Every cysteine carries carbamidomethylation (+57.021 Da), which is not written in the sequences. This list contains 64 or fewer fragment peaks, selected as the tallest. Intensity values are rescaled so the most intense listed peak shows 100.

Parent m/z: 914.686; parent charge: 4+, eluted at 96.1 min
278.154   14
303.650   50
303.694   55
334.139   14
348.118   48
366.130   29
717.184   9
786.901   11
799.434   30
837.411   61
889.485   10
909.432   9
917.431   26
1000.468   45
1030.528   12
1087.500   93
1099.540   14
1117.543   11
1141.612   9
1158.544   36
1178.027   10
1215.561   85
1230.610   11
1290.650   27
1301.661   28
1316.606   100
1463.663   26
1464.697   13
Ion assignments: y2+ +MK 278.15, y7+ 909.43, y10+ +PRQ 1290.65, y13++ +PAN 786.90, y14++ +T 837.41, y15++ +C 917.43, y19++ 1178.03, b3+ +AFD 334.14, b10+ 1030.53, b11+ +S 1117.54, b13+ +LA 1301.66, y18-H2O++ 1087.50, b11-H2O+ 1099.54
Candidates:
- AFDAAVDRLASLAYDDQCTPANPRQPYIEEMK - fairly high, 90%
PTMs: only the fixed ones
Monoisotopic mass: 3654.7083 Da
Share of listed intensity explained: 37%
Bonds covered: 10 of 31
From protein: Aldehyde-alcohol dehydrogenase (adhE, A0AAX1K2M4)
Species: Streptococcus mutans
Observed mass: 3654.715 Da
Order taken from the database: A1-D3, A4-A10, L12-A13, Y14-Q17, P20-N22, P23-Q25, P26-E30, M31-K32
Likely co-fragmented peptide: DSYFTGASYGEFDLTR [z=2] - b3+ 366.13, y8+ 1000.47, y10+ 1158.54, y11+ 1215.56, y12+ 1316.61

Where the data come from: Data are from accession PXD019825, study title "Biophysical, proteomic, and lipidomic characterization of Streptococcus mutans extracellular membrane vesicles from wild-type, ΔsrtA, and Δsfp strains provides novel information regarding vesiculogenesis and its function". In terms of species, the sample is from Streptococcus mutans serotype C. Experimental condition: material: cytoplasmic membrane; medium: Terleckyj defined medium; genotype: wild type. Protein digestion was performed with trypsin. Instrument = Q Exactive HF.